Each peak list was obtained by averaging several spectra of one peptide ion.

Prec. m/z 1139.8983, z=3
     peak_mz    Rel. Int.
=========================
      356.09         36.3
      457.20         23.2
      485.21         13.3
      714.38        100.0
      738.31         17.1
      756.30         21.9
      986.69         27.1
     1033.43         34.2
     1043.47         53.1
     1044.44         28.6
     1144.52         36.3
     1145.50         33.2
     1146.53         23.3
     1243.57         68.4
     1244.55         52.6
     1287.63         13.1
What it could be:
  ELVDDLAM[+15.9949]QIAAC[+57.0215]PQVQYISIDDVPEELVK 60%
  none of these 40%
Ion assignments: 714.38 [y6], 1243.57 [y11], 1043.47 [y9], 1244.55 [y11 isotope], 1144.52 [b10], 1145.50 [b10 isotope], 1044.44 [y9 isotope], 986.69 [y17++], 457.20 [b4], 756.30 [b7], 738.31 [b7-H2O]

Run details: This one is from Zea mays. Peptide fragmentation: HCD. Expect fragment mass errors of up to 0.5 m/z.